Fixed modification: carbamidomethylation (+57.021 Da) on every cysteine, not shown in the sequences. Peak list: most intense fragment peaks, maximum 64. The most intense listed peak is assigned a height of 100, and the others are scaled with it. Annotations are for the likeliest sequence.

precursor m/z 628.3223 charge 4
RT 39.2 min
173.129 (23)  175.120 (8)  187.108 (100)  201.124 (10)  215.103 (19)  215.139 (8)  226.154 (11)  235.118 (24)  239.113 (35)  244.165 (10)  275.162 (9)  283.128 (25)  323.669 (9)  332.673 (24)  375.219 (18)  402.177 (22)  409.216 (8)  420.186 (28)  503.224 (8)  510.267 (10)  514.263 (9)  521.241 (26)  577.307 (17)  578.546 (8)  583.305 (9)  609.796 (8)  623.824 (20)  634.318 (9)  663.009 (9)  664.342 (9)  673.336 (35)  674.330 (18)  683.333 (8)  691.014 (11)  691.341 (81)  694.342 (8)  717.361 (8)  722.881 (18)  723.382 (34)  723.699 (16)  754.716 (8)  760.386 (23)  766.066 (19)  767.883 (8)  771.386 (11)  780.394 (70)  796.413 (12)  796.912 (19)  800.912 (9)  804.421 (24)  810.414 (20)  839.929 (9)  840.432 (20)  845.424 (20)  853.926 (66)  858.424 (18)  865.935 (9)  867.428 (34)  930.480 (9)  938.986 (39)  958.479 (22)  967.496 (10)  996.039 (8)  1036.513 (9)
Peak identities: int SL-CO (173.129); a2 (187.108); int SL (201.124); b2 (215.103); int LT (215.139); int KP (226.154); int PH (235.118); int TH (239.113); y2 (283.128); b6-H2O++ (323.669); b6++ (332.673); y3-H2O (402.177); int GLTH (409.216); y3 (420.186); y4-H2O (503.224); y4 (521.241); b5 (577.307); precursor-H2O++++ (623.824); y5 (634.318); b6 (664.342); y6-H2O (673.336); y18+++ (691.014); y6 (691.341); b7-NH3 (760.386); y20+++ (766.066); b14-H2O++ (771.386); b14++ (780.394); y14-H2O++ (800.912); y7 (804.421); b15-NH3++ (845.424); b15++ (853.926); y15-H2O++ (858.424); y15++ (867.428); b17-NH3++ (930.480); b17++ (938.986); y17-H2O++ (958.479); y17++ (967.496)
Rank 1: DVKPHSLDGLRPDEFLGLTHTY [confident]
Mods: none
Intensity explained: 74%
Taxon: Homo sapiens
Precursor neutral mass: 2509.260 Da
Residues the ladder does not order: D1-V2, K3-P4, D8-E14, T21-Y22

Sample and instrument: Sample source (organism): Homo sapiens. Conditions of this sample: run type: fraction series; strain: Hep3B; material: cells; health: hepatocellular carcinoma; method: Q Exactive, data-dependent LC-MS/MS; fraction: fraction 10. Method used for fragmentation: HCD.